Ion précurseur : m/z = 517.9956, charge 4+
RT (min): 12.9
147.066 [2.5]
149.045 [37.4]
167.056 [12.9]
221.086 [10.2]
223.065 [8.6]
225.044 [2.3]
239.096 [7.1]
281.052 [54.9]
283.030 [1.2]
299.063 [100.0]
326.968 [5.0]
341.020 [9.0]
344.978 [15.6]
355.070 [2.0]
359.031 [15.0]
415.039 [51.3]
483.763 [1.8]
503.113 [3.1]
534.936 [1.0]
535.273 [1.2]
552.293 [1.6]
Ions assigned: y8++ at 483.763; y13+++ at 534.936; y13+++ 13C at 535.273; y9++ at 552.293
Sequence: SDTYFNTHHPSPEQRPR, probability 60%
Neutral mass: 2067.953 Da

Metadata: In terms of species, the sample is from Saccharomyces cerevisiae. Recorded for this sample: material: mitochondria; method: Orbitrap Exploris 480, DDA positive mode. The digesting enzyme was trypsin.